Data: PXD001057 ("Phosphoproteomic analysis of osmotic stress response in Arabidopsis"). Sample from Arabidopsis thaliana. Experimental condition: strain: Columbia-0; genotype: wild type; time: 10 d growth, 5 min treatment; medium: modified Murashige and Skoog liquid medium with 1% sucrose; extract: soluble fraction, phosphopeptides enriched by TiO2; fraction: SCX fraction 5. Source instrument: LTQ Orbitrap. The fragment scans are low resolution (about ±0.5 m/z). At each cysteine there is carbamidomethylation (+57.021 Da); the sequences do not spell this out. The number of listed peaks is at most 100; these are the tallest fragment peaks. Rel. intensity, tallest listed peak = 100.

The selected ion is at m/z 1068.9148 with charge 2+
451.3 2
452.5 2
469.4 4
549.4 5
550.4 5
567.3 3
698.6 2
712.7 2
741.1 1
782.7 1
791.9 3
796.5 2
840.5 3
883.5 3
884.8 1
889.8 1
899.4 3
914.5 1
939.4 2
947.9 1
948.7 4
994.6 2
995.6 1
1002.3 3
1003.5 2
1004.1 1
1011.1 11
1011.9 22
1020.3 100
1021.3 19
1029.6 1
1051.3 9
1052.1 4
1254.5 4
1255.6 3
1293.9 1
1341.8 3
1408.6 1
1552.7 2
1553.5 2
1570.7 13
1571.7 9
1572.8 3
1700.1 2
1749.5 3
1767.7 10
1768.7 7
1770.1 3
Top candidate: no confident match